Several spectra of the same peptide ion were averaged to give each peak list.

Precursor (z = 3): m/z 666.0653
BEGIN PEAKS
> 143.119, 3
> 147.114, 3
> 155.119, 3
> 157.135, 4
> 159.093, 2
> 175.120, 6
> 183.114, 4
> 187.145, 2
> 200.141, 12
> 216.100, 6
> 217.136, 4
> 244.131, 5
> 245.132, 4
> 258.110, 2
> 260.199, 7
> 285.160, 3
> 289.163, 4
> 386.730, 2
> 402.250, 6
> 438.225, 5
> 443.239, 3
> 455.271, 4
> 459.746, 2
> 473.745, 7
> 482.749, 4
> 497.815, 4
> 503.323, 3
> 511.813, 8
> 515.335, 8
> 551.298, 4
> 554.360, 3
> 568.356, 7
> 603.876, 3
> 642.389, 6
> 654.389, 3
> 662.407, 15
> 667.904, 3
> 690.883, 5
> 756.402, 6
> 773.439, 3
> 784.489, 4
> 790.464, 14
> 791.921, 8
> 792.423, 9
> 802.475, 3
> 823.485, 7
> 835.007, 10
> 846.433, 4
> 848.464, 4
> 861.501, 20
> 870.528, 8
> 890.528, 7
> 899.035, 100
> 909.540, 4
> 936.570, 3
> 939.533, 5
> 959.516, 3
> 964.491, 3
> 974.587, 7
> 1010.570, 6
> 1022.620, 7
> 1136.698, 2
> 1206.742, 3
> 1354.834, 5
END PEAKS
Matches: {"AKGATGRPVALLAQFLLNR": 0.99}
Elemental formula: C90H154N28O23 | Explained intensity: 64% | Protein: Cytosol aminopeptidase (pepA, P68767) | Location: 478-496
Peak identities:
| m/z | ion |
|---|---|
| 899.035 | y17++ |
| 861.501 | y7 |
| 662.407 | y5 |
| 790.464 | y6 |
| 200.141 | b2 |
| 835.007 | y15++ |
| 870.528 | y16++ |
| 511.813 | b11++ |
| 515.335 | y4 |
| 890.528 | y17-NH3++ |
| 974.587 | y8 |
| 1022.620 | b11 |
| 568.356 | b12++ |
| 175.120 | y1 |
| 402.250 | y3 |
| 642.389 | y18+++ |
| 1354.834 | y12 |
| 289.163 | y2 |
| 784.489 | y14++ |
| 455.271 | b10++ |
| 909.540 | b10 |
| 183.114 | b2-NH3 |
| 603.876 | b13++ |
| 1206.742 | b13 |
| 773.439 | y6-NH3 |
| 667.904 | b14++ |

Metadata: The sample was taken from Escherichia coli. Spectra were acquired by HCD fragmentation.